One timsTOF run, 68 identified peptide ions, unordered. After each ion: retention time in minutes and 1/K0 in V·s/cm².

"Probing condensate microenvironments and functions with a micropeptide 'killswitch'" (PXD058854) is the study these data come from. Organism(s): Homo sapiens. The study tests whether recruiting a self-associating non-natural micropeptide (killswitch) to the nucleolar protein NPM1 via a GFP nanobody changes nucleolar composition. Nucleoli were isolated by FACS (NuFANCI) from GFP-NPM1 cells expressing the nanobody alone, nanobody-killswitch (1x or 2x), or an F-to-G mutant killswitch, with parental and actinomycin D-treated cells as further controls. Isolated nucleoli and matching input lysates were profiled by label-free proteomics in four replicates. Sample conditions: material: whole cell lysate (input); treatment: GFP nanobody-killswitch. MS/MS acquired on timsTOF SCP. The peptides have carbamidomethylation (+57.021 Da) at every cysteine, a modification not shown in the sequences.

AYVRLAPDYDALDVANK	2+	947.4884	37.8	1.179
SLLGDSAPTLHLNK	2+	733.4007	35.2	1.055
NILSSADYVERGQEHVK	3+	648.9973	27.1	0.925
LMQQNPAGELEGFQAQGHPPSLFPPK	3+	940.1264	44.7	1.144
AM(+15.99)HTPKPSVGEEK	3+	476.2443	11.3	0.856
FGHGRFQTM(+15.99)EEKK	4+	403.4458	13.6	0.712
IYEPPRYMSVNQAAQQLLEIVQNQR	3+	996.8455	59.5	1.051
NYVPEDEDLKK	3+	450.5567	17.7	0.752
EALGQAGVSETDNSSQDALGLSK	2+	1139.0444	31.0	1.262
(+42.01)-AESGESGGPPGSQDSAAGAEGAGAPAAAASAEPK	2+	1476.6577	25.2	1.401
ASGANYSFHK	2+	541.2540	13.5	0.880
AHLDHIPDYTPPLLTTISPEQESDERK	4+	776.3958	41.4	1.034
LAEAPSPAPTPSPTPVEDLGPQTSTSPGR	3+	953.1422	35.8	1.001
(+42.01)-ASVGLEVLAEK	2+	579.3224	33.4	0.949
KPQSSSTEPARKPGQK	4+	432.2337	10.1	0.709
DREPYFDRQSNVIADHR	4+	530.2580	22.2	0.795
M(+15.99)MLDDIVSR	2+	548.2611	31.7	0.899
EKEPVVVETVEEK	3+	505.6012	23.5	0.833
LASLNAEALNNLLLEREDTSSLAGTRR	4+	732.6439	46.2	0.984
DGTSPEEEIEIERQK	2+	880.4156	24.1	1.112
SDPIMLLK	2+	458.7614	38.3	0.804
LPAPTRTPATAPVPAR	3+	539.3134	23.6	0.877
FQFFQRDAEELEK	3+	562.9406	36.2	0.825
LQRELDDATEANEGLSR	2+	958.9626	22.0	1.136
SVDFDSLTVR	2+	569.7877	35.6	0.888
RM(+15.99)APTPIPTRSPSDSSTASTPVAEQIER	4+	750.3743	27.4	1.039
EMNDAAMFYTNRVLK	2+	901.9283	37.5	1.164
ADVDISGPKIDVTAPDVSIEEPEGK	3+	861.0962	41.1	1.009
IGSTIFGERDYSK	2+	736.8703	26.7	1.049
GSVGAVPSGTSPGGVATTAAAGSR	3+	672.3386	25.3	0.982
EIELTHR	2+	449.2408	15.1	0.792
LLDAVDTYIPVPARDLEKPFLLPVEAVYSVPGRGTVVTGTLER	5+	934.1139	61.2	1.192
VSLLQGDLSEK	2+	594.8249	32.6	0.909
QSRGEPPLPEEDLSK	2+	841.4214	24.1	1.047
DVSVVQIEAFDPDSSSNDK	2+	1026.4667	42.7	1.189
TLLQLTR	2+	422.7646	20.1	0.795
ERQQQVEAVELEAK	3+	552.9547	21.4	0.830
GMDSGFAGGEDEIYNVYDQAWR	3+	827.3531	49.1	1.018
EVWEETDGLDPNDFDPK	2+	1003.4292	41.4	1.144
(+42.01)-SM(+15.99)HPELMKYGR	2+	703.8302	42.7	0.976
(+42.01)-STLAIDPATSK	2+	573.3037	29.1	0.895
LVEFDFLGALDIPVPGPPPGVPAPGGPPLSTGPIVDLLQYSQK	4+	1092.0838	64.3	1.093
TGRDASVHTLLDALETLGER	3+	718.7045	53.5	0.900
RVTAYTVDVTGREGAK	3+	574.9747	19.2	0.886
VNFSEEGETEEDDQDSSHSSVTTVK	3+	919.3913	22.4	1.016
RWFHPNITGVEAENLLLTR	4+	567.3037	44.6	0.904
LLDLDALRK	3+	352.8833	35.1	0.699
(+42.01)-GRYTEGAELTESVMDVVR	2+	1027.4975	39.2	1.177
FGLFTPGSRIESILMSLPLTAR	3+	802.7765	63.1	1.099
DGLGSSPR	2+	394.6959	19.3	0.731
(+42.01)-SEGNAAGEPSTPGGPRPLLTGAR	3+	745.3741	30.1	0.951
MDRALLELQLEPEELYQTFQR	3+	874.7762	56.7	1.000
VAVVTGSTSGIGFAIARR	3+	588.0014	37.2	0.892
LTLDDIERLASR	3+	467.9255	45.6	0.773
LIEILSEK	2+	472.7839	34.9	0.822
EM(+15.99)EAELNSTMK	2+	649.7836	17.3	0.924
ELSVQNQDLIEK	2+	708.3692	28.9	1.009
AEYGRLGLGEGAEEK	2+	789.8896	22.7	1.050
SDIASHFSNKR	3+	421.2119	13.9	0.721
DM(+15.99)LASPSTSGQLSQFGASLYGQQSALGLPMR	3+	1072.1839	53.0	1.232
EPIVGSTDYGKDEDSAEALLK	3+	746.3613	37.0	0.984
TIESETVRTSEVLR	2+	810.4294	26.6	1.092
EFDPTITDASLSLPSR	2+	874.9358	42.8	1.100
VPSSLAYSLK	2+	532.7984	29.9	0.874
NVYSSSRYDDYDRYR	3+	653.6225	19.8	0.892
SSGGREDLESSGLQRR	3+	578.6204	13.9	0.888
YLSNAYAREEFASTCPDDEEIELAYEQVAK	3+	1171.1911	45.8	1.116
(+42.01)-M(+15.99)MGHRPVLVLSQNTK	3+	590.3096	29.2	0.868